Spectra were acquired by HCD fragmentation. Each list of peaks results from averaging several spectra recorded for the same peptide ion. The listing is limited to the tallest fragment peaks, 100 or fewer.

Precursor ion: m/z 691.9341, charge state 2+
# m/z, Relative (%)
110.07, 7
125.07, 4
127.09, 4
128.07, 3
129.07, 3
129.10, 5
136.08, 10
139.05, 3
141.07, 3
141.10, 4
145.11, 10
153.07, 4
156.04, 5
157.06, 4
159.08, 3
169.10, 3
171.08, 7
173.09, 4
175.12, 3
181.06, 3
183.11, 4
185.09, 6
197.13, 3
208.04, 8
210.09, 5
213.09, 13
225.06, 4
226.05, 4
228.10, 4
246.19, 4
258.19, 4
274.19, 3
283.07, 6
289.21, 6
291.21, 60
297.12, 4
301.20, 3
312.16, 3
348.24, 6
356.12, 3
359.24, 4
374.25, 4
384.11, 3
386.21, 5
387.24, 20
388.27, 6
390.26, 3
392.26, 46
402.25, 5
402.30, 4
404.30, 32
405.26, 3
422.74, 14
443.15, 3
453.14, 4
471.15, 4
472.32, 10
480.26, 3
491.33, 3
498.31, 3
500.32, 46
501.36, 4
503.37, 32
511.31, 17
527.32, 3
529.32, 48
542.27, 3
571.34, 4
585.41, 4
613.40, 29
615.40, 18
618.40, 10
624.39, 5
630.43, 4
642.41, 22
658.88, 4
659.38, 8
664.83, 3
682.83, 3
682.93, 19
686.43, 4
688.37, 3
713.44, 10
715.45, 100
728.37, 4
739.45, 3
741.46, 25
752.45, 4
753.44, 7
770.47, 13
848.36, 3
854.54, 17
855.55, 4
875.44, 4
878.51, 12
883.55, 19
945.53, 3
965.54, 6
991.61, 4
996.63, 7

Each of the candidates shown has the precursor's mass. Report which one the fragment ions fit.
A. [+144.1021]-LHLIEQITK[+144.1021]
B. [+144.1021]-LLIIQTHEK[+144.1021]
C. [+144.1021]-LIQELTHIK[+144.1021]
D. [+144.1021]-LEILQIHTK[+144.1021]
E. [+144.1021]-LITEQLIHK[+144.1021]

Answer: D

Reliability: 99%
Fragment ions:
110.07  imm(H)
145.11  tag ion
258.19  b(1)
274.19  y(1)-NH3
291.21  y(1)
359.24  a(2)
374.25  y(2)-H2O
387.24  b(2)
392.26  y(2)
472.32  a(3)
480.26  internal-QIHT
500.32  b(3)
511.31  y(3)-H2O
529.32  y(3)
585.41  a(4)
613.40  b(4)
624.39  y(4)-H2O
642.41  y(4)
682.93  precursor-H2O++
741.46  b(5)
752.45  y(5)-H2O
753.44  y(5)-NH3
770.47  y(5)
883.55  y(6)
991.61  b(7)
996.63  y(7)